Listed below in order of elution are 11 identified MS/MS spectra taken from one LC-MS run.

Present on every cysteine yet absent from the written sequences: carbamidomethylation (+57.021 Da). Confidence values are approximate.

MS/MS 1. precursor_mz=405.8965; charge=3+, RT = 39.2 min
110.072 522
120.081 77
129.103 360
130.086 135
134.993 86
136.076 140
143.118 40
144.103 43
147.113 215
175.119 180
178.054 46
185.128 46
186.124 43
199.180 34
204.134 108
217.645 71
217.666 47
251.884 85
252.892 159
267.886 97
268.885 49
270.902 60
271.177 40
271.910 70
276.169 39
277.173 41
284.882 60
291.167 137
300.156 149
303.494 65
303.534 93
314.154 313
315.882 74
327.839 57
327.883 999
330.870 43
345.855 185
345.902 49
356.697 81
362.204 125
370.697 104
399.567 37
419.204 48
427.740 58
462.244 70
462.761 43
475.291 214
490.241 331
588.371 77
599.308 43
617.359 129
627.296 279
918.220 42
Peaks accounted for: 110.072: imm H, 129.103: y1-H2O, 490.241: b4, 314.154: b5 2+, 627.296: b5, 147.113: y1, 475.291: y5, 130.086: y1-NH3, 362.204: y4, 204.134: y2, 370.697: b6 2+, 120.081: imm F, 588.371: y6, 462.244: b8-NH3 2+, 419.204: b3, 186.124: y2-H2O, 599.308: a5
Possible sequences:
* RDFAHILSAGK selected as M+1 (0.98)
Modified residues: none
Calculated mass: 1213.6568 Da
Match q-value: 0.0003

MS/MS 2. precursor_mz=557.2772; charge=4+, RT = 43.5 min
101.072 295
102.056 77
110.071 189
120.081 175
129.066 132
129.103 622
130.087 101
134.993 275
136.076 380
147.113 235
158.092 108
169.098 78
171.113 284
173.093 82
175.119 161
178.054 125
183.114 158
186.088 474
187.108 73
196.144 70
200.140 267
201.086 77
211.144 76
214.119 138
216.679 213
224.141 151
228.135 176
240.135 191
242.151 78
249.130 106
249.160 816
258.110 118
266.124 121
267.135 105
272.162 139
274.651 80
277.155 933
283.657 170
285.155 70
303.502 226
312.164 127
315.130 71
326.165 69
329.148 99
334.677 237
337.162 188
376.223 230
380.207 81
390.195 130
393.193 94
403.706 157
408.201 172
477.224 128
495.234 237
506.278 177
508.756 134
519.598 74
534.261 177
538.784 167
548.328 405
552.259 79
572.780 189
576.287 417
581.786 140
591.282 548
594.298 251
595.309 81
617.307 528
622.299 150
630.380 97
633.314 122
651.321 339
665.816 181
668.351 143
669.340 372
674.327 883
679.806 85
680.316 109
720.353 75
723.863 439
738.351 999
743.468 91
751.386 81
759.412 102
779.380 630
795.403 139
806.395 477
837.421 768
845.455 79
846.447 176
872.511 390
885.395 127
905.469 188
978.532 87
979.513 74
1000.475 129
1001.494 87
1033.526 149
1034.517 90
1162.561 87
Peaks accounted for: 674.327: y11 2+, 779.380: b9, 617.307: y10 2+, 806.395: y6, 723.863: y12 2+, 576.287: b7-H2O, 136.076: imm Y, 669.340: y5, 651.321: b8, 101.072: a2, 594.298: b7, 495.234: b6, 110.071: imm H, 572.780: y9-H2O 2+, 905.469: y7, 337.162: b4, 665.816: y11-NH3 2+, 506.278: y4, 408.201: b5, 175.119: y1, 403.706: y6 2+, 1033.526: y8, 581.786: y9 2+, 508.756: y8-NH3 2+, 129.066: b2, 390.195: b9 2+, 477.224: b6-H2O, 633.314: b8-H2O, 266.124: b3, 158.092: y1-NH3, 329.148: int(AEQ), 393.193: y3, 1162.561: y9, 751.386: a9, 380.207: a5, 102.056: imm E, 519.598: b16 3+, 315.130: int(NAE), 285.155: int(VGQ), 326.165: b8 2+
Possible sequences:
* AGHAASVGQVNAEQVHYLMSR selected as M+1 (0.99)
Modified residues: none
Calculated mass: 2224.0807 Da
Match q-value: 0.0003

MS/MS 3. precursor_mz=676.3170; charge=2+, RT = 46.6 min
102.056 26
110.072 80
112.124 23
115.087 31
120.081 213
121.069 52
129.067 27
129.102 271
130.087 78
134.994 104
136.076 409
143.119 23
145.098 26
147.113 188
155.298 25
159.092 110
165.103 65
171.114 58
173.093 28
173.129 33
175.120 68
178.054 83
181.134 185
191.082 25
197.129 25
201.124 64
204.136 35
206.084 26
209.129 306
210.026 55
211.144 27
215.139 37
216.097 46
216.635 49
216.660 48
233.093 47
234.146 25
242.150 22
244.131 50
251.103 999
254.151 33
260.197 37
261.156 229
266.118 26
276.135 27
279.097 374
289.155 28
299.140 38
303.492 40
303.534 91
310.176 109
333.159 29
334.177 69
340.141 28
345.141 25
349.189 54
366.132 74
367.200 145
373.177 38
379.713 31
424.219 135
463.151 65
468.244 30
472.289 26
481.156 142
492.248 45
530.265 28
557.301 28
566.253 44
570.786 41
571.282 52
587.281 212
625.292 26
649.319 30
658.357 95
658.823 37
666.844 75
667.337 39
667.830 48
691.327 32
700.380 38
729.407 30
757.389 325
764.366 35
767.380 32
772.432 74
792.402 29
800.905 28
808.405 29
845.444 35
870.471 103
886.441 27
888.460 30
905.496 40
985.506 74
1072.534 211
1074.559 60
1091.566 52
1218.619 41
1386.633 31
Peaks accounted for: 251.103: a2, 136.076: imm Y, 279.097: b2, 757.389: y6, 129.102: y1-H2O, 261.156: y2, 587.281: y4, 1072.534: y9, 147.113: y1, 481.156: b4, 424.219: y3, 870.471: y7, 130.087: y1-NH3, 366.132: b3, 985.506: y8, 334.177: int(AVY), 463.151: b4-H2O, 171.114: int(AV), 244.131: y2-NH3, 143.119: int(AV-CO)
Possible sequences:
* DYSDIAVYYNK selected as M+1 (0.99)
Modified residues: none
Calculated mass: 1349.6139 Da
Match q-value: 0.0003

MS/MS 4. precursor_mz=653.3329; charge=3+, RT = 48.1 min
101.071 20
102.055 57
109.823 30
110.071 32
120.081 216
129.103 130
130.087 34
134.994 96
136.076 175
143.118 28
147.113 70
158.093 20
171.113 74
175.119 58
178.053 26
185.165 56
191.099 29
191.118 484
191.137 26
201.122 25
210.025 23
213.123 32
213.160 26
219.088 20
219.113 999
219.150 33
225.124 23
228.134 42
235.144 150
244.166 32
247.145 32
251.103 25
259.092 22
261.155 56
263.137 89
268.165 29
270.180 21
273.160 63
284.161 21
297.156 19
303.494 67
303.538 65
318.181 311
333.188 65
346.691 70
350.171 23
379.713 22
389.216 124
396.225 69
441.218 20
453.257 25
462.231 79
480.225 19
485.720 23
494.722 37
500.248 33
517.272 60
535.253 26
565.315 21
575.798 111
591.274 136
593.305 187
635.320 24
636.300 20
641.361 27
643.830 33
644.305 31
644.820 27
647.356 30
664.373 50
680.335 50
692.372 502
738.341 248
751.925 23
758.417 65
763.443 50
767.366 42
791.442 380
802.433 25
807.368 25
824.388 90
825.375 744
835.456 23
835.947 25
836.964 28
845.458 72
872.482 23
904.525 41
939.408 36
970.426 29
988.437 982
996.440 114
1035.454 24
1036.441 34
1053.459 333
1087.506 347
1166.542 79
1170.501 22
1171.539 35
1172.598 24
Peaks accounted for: 692.372: b7, 791.442: b8, 1053.459: y11, 593.305: b6, 136.076: imm Y, 129.103: y1-H2O, 389.216: y4, 996.440: y10, 824.388: y8, 1166.542: y12, 346.691: b7 2+, 147.113: y1, 396.225: b8 2+, 517.272: y5, 261.155: y2, 664.373: a7, 763.443: a8, 680.335: y6, 767.366: y7, 228.134: int(IGG), 904.525: b9, 939.408: y9, 130.087: y1-NH3, 1036.441: y11-NH3, 500.248: y5-NH3, 110.071: imm H, 807.368: y8-NH3, 1035.454: y11-H2O, 1172.598: b13-H2O, 270.180: int(GLV), 101.071: imm Q, 297.156: b6 2+, 480.225: b5
Possible sequences:
* HGIDGLVVIGGDGSYQGANK selected as M+1 (0.99)
Modified residues: none
Calculated mass: 1955.9701 Da
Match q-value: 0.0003

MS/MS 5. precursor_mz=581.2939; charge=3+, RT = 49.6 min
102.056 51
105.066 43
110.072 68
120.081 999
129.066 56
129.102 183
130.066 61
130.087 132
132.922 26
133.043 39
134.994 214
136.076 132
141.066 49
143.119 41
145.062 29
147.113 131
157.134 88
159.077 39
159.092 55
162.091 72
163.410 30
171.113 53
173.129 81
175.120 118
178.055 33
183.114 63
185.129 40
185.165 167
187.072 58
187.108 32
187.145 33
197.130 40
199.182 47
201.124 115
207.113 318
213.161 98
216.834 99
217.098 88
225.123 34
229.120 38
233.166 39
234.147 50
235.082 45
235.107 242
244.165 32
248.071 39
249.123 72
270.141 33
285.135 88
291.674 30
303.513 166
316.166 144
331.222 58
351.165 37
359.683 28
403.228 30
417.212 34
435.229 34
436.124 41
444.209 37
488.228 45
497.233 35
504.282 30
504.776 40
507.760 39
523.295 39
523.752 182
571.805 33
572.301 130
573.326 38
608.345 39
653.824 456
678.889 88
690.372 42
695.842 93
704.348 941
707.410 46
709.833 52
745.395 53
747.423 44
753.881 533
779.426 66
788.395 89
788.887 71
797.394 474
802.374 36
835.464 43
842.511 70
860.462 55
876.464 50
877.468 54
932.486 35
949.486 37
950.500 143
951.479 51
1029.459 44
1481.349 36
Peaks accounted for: 120.081: imm F, 704.348: y12 2+, 753.881: y13 2+, 797.394: y14 2+, 653.824: y11 2+, 207.113: a2, 235.107: b2, 523.752: y9 2+, 316.166: b3-H2O, 175.120: y1, 201.124: int(VT), 695.842: y12-NH3 2+, 788.395: y14-H2O 2+, 217.098: b2-H2O, 157.134: int(LA-CO), 173.129: int(VT-CO), 249.123: int(TF), 788.887: y14-NH3 2+, 183.114: int(VT-H2O), 187.072: int(GE), 331.222: y2, 129.066: int(AG), 877.468: b9-H2O M+1, 102.056: imm E, 876.464: b9-H2O, 488.228: y8 2+, 1029.459: y9-NH3, 185.129: int(LA), 159.077: int(GE-CO), 351.165: y5-NH3 2+, 435.229: b4, 417.212: b4-H2O, 187.108: int(SV), 359.683: y5 2+
Possible sequences:
* FSVTFLAAGEEEERR selected as M+1 (0.99)
Modified residues: none
Calculated mass: 1739.8479 Da
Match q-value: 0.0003

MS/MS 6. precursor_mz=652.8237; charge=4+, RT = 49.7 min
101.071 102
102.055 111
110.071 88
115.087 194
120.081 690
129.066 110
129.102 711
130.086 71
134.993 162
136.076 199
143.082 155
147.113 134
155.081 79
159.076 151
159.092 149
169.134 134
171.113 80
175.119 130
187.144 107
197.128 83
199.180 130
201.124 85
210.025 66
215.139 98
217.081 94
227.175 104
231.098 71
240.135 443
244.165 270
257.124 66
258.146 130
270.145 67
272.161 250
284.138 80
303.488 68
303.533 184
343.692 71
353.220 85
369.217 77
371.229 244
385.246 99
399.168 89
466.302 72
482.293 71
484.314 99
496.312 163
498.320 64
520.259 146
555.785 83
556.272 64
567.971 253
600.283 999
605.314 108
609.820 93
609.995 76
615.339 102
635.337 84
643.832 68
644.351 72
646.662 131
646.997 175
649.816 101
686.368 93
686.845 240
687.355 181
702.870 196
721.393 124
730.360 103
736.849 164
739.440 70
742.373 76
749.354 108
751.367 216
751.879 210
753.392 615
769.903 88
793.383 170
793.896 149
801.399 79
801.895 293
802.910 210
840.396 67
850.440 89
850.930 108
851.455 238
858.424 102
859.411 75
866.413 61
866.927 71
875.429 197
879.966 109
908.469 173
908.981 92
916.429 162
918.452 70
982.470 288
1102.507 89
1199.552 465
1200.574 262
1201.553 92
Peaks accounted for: 129.102: y1-H2O, 120.081: imm F, 801.895: y13 2+, 982.470: y8, 244.165: y2, 272.161: b3, 686.845: y11 2+, 751.367: y12 2+, 136.076: imm Y, 875.429: y14 2+, 793.383: y13-NH3 2+, 159.076: b2, 147.113: y1, 102.055: imm E, 605.314: y10 2+, 730.360: b7, 101.071: imm Q, 858.424: b8, 385.246: b4, 110.071: imm H, 555.785: y9 2+, 742.373: y12-H2O 2+, 130.086: y1-NH3, 866.927: y14-NH3 2+, 840.396: b8-H2O, 866.413: y14-H2O 2+
Possible sequences:
* TGLLTDEQFTEYVKPEDM[Oxidation]IHPK selected as M+1 (0.95)
Modified residues: oxidation on M18
Calculated mass: 2606.2574 Da
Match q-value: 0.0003

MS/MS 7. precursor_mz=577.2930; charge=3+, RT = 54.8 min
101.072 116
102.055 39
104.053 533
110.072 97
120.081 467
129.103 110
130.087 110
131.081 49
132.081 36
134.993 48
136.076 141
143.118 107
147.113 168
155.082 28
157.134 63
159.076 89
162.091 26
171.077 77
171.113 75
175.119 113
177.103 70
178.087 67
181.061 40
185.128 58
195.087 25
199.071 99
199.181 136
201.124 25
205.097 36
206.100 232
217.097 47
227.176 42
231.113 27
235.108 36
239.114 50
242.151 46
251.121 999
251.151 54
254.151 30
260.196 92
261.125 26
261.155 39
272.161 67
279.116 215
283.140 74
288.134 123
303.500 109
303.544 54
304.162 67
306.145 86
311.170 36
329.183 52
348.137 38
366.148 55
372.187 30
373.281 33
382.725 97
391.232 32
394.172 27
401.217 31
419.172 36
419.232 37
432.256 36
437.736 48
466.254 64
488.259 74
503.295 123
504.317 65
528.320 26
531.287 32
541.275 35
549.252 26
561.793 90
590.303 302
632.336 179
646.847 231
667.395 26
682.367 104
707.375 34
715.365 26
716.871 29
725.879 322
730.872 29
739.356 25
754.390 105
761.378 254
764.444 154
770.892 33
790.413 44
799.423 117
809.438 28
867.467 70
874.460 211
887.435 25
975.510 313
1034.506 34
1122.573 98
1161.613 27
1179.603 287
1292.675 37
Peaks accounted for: 251.121: a2, 104.053: imm M, 120.081: imm F, 725.879: y13 2+, 975.510: y8, 590.303: y10 2+, 1179.603: y10, 761.378: y6, 646.847: y11 2+, 279.116: b2, 874.460: y7, 632.336: y5, 503.295: y4, 288.134: int(FSA-H2O), 799.423: y14 2+, 175.119: y1, 143.118: int(LG-CO), 682.367: y12 2+, 1122.573: y9, 561.793: y9 2+, 159.076: int(SA), 306.145: int(FSA), 171.113: int(LG), 488.259: y8 2+, 177.103: int(GF-CO), 304.162: y2, 272.161: int(SAL), 157.134: int(AL-CO), 185.128: int(AL), 366.148: b3, 329.183: int(EAK), 131.081: int(SA-CO), 437.736: y7 2+, 217.097: int(FS-H2O), 242.151: int(ALG), 790.413: y14-H2O 2+, 102.055: imm E, 348.137: b3-H2O, 419.232: int(FSAL), 1292.675: y11, 235.108: int(FS), 432.256: y3, 311.170: int(EAK-H2O), 205.097: int(GF), 419.172: b4-H2O, 372.187: y6-H2O 2+, 254.151: int(SAL-H2O), 716.871: y13-H2O 2+
Possible sequences:
* MFSALGFTLEEAKER selected as M+1 (0.99)
Modified residues: none
Calculated mass: 1727.8553 Da
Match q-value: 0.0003

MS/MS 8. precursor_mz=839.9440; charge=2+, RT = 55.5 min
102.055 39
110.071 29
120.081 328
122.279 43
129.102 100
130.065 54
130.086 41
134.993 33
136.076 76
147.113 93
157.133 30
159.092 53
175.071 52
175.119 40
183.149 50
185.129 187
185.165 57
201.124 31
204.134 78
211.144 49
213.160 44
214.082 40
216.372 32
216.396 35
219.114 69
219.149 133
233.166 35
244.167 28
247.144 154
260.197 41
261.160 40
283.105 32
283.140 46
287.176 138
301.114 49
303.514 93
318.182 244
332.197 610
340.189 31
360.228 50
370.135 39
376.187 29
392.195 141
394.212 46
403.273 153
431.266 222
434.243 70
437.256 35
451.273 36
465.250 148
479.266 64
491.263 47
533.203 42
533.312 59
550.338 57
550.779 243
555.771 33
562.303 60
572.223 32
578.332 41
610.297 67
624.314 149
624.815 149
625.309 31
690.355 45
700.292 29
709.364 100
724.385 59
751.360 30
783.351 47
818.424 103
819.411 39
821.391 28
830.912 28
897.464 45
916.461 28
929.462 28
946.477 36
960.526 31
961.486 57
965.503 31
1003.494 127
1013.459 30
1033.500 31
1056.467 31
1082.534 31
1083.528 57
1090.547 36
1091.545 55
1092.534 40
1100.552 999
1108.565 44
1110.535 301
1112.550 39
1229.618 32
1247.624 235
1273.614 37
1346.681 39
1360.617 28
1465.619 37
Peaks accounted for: 1100.552: y12, 332.197: b3, 120.081: imm F, 318.182: int(AFV), 550.779: y12 2+, 1247.624: y13, 431.266: b4, 185.129: b2, 247.144: int(FV), 403.273: a4, 624.314: y13 2+, 624.815: y13 2+ M+1, 465.250: int(AFVF), 392.195: y4, 219.149: int(FV-CO), 1003.494: y11, 818.424: y9, 129.102: y1-H2O, 147.113: y1, 204.134: y2, 219.114: int(AF), 562.303: y6, 550.338: a5, 1083.528: y12-NH3, 491.263: y5, 394.212: int(FVF), 283.140: int(PGQ), 690.355: y7, 578.332: b5, 130.086: y1-NH3, 1346.681: y14, 946.477: y10, 157.133: a2, 929.462: y10-NH3
Possible sequences:
* IAFVFPGQGAQAVGMGK selected as M+1 (0.99)
Modified residues: none
Calculated mass: 1676.8708 Da
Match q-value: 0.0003

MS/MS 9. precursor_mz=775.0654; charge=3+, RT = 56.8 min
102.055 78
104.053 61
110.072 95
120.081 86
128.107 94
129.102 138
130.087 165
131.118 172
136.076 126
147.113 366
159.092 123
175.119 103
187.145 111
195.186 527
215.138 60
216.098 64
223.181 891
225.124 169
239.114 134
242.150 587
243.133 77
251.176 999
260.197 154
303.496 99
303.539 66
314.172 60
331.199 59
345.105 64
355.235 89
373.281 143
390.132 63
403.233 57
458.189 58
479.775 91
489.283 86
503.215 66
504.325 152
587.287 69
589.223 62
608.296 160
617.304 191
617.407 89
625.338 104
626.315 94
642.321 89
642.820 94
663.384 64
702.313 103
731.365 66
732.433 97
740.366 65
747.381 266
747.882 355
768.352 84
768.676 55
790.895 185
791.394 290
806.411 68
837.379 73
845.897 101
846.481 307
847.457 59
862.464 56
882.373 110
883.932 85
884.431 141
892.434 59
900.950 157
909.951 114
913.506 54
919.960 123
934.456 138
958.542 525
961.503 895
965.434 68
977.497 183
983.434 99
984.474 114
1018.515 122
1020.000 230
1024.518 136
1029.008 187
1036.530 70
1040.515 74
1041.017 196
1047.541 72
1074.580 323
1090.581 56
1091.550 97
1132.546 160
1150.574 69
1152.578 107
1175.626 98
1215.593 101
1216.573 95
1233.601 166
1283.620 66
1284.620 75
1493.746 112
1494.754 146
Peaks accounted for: 242.150: b2, 747.882: y13 2+ M+1, 791.394: y14 2+ M+1, 747.381: y13 2+, 1041.017: y18 2+ M+1, 790.895: y14 2+, 225.124: b2-NH3, 1494.754: y13 M+1, 884.431: y15 2+ M+1, 1024.518: y9, 159.092: imm W, 1493.746: y13, 1152.578: y10, 625.338: y5, 175.119: y1, 110.072: imm H, 642.820: y11 2+ M+1, 355.235: b3, 642.321: y11 2+, 883.932: y15 2+, 102.055: imm E, 1284.620: y11 M+1, 1040.515: y18 2+, 1283.620: y11, 740.366: y6, 104.053: imm M
Possible sequences:
* IQLEAWSPLMQGNLDHEALR selected as M+2 (0.99)
Modified residues: none
Calculated mass: 2320.1634 Da
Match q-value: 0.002

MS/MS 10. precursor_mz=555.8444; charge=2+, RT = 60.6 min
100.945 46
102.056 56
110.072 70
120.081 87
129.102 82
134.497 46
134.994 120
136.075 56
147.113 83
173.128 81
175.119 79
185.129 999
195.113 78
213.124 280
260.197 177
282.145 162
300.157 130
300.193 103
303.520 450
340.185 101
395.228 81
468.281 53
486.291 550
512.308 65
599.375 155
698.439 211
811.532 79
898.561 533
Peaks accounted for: 185.129: a2, 486.291: y4, 898.561: y8, 213.124: b2, 698.439: y6, 260.197: y2, 282.145: b3-H2O, 599.375: y5, 300.157: b3, 300.193: y5 2+, 340.185: int(LPE), 147.113: y1, 129.102: y1-H2O, 395.228: b4-H2O, 811.532: y7, 195.113: b2-H2O, 512.308: b5, 102.056: imm E, 468.281: y4-H2O
Possible sequences:
* [Acetyl]-AVSLVLPELK (0.85)
Modified residues: acetylation on the N-terminus
Calculated mass: 1109.6696 Da
Precursor mass error: +4.2 ppm
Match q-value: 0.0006

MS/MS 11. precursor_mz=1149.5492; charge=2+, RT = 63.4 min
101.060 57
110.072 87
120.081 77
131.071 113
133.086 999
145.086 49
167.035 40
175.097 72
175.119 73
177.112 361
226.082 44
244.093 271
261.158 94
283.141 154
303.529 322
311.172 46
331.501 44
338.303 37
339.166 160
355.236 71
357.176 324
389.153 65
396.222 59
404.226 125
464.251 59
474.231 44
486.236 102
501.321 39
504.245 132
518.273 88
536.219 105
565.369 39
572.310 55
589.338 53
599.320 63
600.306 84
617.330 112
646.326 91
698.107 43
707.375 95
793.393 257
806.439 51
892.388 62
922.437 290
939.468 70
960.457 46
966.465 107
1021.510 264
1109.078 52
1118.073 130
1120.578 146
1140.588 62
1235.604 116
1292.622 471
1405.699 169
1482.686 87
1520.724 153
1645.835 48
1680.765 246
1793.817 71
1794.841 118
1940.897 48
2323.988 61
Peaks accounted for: 1292.622: y12, 357.176: b3, 922.437: y8, 244.093: b2, 1021.510: y9, 793.393: y7, 1680.765: y15, 1405.699: y13, 339.166: b3-H2O, 1520.724: y14, 1120.578: y10, 504.245: b4, 404.226: y4, 1235.604: y11, 617.330: b5, 536.219: int(FLCD), 486.236: b4-H2O, 261.158: int(IF), 646.326: y6, 518.273: y5, 600.306: b5-NH3, 120.081: imm F, 175.119: y1, 599.320: b5-H2O, 892.388: b7, 589.338: a5, 1940.897: y17, 226.082: b2-H2O
Possible sequences:
* ENIFLCDIGDVVEFQNGTAR selected as M+1 (0.99)
Modified residues: only the fixed ones
Calculated mass: 2296.0794 Da
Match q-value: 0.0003

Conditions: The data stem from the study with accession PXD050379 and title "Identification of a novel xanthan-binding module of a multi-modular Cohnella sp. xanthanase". Sample from Cohnella sp. Conditions of this sample: strain: 56 VKM B-36720; genome: JAZDQE000000000; material: culture supernatant (secretome); extract: in-gel tryptic digest. Protease: trypsin. Fragmentation by HCD; spectra measured on Q Exactive HF.